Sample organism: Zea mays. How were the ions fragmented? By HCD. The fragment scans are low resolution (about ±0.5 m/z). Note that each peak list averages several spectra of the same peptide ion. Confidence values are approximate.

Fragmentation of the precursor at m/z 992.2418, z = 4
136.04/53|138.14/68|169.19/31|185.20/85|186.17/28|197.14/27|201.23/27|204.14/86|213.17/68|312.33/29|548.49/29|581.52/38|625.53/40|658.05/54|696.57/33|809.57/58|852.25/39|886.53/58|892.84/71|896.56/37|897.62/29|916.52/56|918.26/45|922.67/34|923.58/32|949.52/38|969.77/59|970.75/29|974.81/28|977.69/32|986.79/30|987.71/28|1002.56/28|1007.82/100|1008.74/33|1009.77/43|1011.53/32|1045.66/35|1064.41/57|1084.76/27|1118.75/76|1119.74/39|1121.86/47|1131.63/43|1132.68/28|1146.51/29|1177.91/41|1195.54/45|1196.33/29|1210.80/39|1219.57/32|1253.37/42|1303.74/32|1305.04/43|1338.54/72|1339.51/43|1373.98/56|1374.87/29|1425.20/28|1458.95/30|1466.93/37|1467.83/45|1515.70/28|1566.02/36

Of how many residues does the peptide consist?
The peptide is 35 residues long.

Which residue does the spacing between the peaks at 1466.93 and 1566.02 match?
Delta = 99.09; match: valine (V) (residue mass 99.07).

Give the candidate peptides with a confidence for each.
VLVC[+57.0215]DLHSSQAM[+15.9949]GYFDIPVDHVYGQPVILDYLASK
Assignment confidence: confident, 99%

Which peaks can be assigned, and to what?
ion	m/z
y5	581.52
y6	696.57
y7	809.57
y8	922.67
y10	1118.75
y12	1303.74
y13	1466.93
y14	1566.02
y18^2+	1007.82
y19^2+	1064.41
y20^2+	1121.86
y21^2+	1195.54
b2	213.17
b3	312.33
b9	1011.53
b11	1210.80
a2	185.20
Imm-Y	136.04
y10 iso1	1119.74

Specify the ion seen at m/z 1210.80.
The signal at m/z 1210.80 is annotated b11: the first 11 residues (VLVCDLHSSQA), charge 1+.

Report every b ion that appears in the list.
b2, b3, b9 and b11.